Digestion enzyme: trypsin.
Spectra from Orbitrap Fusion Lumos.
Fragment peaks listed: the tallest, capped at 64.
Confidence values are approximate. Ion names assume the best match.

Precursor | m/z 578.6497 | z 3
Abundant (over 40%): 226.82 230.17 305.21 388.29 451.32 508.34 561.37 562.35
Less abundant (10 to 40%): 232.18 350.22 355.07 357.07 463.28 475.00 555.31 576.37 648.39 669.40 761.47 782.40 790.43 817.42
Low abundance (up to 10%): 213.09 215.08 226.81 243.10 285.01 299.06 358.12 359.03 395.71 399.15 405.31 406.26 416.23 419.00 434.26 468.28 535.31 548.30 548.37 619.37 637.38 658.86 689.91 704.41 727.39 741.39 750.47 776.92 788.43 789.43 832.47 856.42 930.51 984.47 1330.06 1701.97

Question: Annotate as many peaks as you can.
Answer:
- y1 +K[TMTpro], 451.32
- y2 +G, 508.34
- y3 +E, 637.38
- y4 +L, 750.47
- b1 +[TMTpro]-Y, 468.28
- b2 +S, 555.31
- b3 +W, 741.39
- b4 +D, 856.42
- b5 +Q, 984.47
- y3-H2O, 619.37
- cleaved tag, 305.21

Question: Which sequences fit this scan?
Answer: [TMTpro]-YSWDQLEGK[TMTpro] [high, 99%]